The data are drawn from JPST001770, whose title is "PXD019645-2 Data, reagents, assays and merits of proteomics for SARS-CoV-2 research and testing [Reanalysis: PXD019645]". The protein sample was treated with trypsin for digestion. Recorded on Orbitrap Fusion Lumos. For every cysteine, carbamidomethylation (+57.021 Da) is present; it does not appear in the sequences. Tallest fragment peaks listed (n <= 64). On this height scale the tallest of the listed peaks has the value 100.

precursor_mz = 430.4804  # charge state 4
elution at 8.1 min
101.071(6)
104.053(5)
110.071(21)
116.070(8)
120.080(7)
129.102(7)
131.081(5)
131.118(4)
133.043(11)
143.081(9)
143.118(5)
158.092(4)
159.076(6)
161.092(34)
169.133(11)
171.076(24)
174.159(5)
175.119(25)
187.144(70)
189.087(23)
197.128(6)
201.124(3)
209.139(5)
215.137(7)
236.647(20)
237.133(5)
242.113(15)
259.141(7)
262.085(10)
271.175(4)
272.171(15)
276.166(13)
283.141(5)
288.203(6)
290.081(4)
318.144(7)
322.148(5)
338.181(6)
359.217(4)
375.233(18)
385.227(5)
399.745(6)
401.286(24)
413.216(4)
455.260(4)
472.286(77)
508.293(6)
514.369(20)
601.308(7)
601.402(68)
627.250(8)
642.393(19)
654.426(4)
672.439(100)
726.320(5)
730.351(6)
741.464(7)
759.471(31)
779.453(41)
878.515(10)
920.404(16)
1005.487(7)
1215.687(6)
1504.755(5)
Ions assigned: y1 (175.12) | y2 (276.17) | y3 (375.23) | y4 (472.29) | y4^2 (236.65) | y6 (642.39) | y7 (779.45) | y8 (878.52) | y9^2 (508.29) | y11 (1215.69) | y13 (1504.76) | b2 (215.14) | y1-NH3 (158.09) | y2-NH3 (259.14) | y4-NH3 (455.26) | b2-H2O (197.13) | a2 (187.14) | internal TVH (338.18) | immonium H (110.07) | immonium C(cam) (133.04)
Top candidate: TLCETVHVHGLPVTR
Est. probability: 99%
Competing matches: nothing close
Modifications: only the fixed ones
Theoretical neutral mass: 1717.8934 Da
Bond coverage: 10 of 14
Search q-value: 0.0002
Neutral mass: 1717.892 Da
Stretches of unproven order: T1-L2, C3-E4, T5-V6, G10-L11